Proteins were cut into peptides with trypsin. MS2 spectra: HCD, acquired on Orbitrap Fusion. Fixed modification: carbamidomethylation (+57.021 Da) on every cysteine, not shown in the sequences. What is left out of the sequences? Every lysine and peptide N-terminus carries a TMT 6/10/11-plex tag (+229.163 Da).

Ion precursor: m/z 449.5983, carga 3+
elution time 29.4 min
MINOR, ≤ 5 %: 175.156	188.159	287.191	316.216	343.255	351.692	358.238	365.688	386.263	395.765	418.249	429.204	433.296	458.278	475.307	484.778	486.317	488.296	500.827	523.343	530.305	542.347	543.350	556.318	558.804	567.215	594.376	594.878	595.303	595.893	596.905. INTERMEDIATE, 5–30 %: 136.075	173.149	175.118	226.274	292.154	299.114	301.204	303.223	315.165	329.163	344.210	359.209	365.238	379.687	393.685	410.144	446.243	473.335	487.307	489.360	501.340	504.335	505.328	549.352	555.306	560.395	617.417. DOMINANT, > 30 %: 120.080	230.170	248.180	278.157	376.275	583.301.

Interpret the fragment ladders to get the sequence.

For precursor m/z 449.5983 and charge 3+: neutral mass 1345.773 Da.

y series from the C-terminal end, starting value H2O + H+ (19.018):
y1 376.275: +357.257 = K(+229.16)
y2 504.335: +128.060 = Q
y3 617.417: +113.082 = L/I
Final y -> MH+: 729.36 = a gap (residues unknown)

b fragments, read from the N-terminus, starting with one proton (1.007):
b1 359.209: +358.202 = E with the terminal +229.16
b2 446.243: +87.034 = S
b3 583.301: +137.058 = H

Between the cleavages of b 583.301 and y 617.417, by the precursor mass: 147.07 = F

Match = ESHFLQK, mass (calc.) = 1345.776 Da. These steps cannot tell L from I.

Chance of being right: 99%
Annotation:
F immonium 120.080
whole tag 230.170
b3++ 292.154
b1 359.209
b4++ 365.688
y1 376.275
a2 418.249
b2 446.243
y2-NH3 487.307
y2 504.335
a3 555.306
b3 583.301
y3 617.417